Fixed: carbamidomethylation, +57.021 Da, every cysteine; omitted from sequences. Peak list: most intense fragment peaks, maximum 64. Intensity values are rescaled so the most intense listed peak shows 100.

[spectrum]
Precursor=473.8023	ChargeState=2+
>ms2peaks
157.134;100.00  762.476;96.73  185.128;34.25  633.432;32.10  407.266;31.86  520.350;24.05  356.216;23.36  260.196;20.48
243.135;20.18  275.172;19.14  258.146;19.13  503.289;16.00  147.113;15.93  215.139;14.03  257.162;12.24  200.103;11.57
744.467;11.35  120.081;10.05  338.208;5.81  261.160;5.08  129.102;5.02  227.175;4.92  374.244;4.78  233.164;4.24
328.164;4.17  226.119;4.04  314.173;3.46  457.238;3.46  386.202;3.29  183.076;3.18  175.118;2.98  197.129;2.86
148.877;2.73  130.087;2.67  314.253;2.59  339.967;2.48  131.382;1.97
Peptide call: ALEILFLK
Reliability: low, 50%
Lower-ranked matches: IAELLFIK (low, 45%)
What each peak is for the leading candidate:
120.08: imm(F)
129.10: y1-H2O
130.09: y1-NH3
147.11: y1
157.13: a2
185.13: b2
215.14: int LE-CO
227.18: int IL
233.16: int LF-CO
243.14: int LE
260.20: y2
261.16: int LF
314.17: b3
338.21: int LEI-H2O
356.22: int LEI
374.24: int ILF
407.27: y3
503.29: int EILF
520.35: y4
633.43: y5
744.47: y6-H2O
762.48: y6

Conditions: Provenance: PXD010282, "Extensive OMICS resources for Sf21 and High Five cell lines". The study covers Spodoptera frugiperda and Trichoplusia ni. Protein cleavage by trypsin. Fragment peaks have been charge-reduced to 1+ wherever their charge could be determined.